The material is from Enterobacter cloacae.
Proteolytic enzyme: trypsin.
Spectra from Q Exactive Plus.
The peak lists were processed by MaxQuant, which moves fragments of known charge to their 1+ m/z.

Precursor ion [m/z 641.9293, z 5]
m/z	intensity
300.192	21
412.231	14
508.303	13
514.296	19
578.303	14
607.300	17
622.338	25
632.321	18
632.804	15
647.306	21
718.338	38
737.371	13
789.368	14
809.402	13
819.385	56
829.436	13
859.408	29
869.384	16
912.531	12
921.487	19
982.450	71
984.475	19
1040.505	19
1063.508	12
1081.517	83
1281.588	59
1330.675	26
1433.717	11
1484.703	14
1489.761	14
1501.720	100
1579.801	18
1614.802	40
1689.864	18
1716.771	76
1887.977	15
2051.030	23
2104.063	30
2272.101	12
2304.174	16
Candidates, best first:
#1 RGSLTC(+57.02)NLTVHGVQGHVAYPHLADNPVHR - highly likely
Modified residues: carbamidomethylation on C6 | Chemical formula: C138H217N47O40S | Bonds covered: 9 of 28 | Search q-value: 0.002 | Neutral mass: 3204.610 Da
Fragment matches: y4+ (508.303); y10++ (578.303); y5+ (622.338); y6+ (737.371); b7+ (789.368); y8+ (921.487); b18+ (1887.977); b19+ (2051.030); y19+ (2104.063); y21+ (2304.174)